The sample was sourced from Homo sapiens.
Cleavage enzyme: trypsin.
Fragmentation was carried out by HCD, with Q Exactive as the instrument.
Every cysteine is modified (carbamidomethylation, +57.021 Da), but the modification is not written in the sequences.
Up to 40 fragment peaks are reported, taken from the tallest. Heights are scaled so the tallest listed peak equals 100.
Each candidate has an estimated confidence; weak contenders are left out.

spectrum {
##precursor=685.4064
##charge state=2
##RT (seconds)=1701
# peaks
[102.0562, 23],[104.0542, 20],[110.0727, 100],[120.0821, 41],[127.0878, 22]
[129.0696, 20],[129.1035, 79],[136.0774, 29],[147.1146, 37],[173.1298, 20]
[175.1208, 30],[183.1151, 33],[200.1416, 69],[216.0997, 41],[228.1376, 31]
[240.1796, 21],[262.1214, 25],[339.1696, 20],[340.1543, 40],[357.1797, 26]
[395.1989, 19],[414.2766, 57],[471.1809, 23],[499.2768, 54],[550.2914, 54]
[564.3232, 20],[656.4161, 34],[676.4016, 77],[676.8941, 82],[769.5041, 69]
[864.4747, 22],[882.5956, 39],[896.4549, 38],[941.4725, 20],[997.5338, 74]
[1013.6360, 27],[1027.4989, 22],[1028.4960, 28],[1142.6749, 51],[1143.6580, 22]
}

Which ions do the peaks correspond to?
y1 +K (147.1146); y4 +PGL (414.2766); y6 +NK (656.4161); y7 +L (769.5041); y8 +I (882.5956); y9 +M (1013.6360); y10 +E (1142.6749); b2 +QV (228.1376); b3 +E (357.1797); y1-H2O (129.1035); b3-H2O (339.1696); b3-NH3 (340.1543); a2 (200.1416); precursor-H2O++ (676.4016); precursor-NH3++ (676.8941); Imm-E (102.0562); Imm-M (104.0542)

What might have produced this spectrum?
1. QVEMILNKPGLK [0.99]

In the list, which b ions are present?
b2 and b3.

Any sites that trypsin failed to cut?
None.

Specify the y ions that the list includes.
y1, y4, y6, y7, y8, y9 and y10.